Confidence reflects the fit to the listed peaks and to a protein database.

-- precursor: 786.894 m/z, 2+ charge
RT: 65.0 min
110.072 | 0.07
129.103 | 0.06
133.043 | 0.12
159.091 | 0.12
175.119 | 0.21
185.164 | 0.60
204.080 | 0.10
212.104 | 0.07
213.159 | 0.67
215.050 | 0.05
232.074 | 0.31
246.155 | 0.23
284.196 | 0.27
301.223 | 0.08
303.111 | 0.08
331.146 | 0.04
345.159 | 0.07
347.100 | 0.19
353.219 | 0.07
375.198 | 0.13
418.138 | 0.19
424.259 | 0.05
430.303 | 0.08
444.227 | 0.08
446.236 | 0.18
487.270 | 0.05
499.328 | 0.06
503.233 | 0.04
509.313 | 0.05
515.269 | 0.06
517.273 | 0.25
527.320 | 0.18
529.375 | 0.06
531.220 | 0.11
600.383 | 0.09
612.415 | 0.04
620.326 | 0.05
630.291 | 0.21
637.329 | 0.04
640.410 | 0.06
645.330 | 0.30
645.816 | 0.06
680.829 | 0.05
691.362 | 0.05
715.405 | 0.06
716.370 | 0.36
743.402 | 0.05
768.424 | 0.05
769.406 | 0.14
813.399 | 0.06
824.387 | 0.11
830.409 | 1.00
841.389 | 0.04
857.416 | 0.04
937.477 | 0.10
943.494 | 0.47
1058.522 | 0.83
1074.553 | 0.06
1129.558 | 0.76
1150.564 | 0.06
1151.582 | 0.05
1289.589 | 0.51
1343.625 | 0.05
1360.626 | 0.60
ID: VLAC(cam)ADINAQAAEAR (prob. 99%)
Mods: carbamidomethylation on C4
Elemental formula: C64H109N21O23S
Monoisotopic mass: 1571.7726 Da
Intensity explained: 78%
Bonds covered: 13 of 14
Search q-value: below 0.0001
Neutral mass: 1571.773 Da
Labelled peaks:
- y1 +R, 175.119
- y2 +A, 246.155
- y3 +E, 375.198
- y4 +A, 446.236
- y5 +A, 517.273
- y6 +Q, 645.330
- y7 +A, 716.370
- y8 +N, 830.409
- y9 +I, 943.494
- y10 +D, 1058.522
- y11 +A, 1129.558
- y12 +C(cam), 1289.589
- y13 +A, 1360.626
- b2 +VL, 213.159
- b3 +A, 284.196
- b4 +C(cam), 444.227
- b5 +A, 515.269
- b6 +D, 630.291
- b8 +IN, 857.416
- a2, 185.164
- a5, 487.270
- internal AC(cam)-CO, 204.080
- internal AC(cam), 232.074
- internal AC(cam)A, 303.111
- internal LAC(cam), 345.159
- internal C(cam)AD, 347.100
- internal AC(cam)AD, 418.138
- imm C(cam), 133.043

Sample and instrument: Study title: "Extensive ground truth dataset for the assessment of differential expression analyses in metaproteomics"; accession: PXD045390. The proteins had been digested by trypsin. Setup: Orbitrap Exploris 480, HCD.